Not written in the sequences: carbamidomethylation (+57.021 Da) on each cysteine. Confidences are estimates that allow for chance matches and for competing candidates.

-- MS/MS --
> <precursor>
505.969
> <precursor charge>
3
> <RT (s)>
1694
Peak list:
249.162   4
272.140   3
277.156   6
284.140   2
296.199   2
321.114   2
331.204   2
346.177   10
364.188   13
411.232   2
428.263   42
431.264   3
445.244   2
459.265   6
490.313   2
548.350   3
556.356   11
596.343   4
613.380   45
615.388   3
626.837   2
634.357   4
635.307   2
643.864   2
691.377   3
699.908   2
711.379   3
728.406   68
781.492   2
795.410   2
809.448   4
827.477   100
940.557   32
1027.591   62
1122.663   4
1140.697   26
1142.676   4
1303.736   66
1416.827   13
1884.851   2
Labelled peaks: y3 (331.204); y4 (428.263); y5 (556.356); y6 (613.380); y7 (728.406); y8 (827.477); y9 (940.557); y10 (1027.591); y12 (1303.736); y13 (1416.827); y4-NH3 (411.232); y7-NH3 (711.379); y11-H2O (1122.663); y12-NH3 2+ (643.864); y13-H2O 2+ (699.908); int. IY-CO (249.162); int. IY (277.156); int. YLS-H2O (346.177); int. YLS (364.188)
Assignment: VIYLSIVDGKPVGR (99%)
Modified residues: none; Chemical formula: C70H118N18O19; Bond coverage: 10 of 13; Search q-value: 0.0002; Measured neutral mass: 1514.885 Da

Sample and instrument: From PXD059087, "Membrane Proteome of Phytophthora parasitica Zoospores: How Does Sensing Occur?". Sample organism: Phytophthora nicotianae. Recorded for this sample: material: zoospore flagella membrane fraction; time: zoospore stage; medium: V8 liquid medium, then 2% water agar for 7 days, zoospores released in water; extract: membrane-enriched (Mem-PER), SDS-PAGE gel band in-gel tryptic digest. Proteolysis was carried out with trypsin. Mass spectrometer: timsTOF Pro.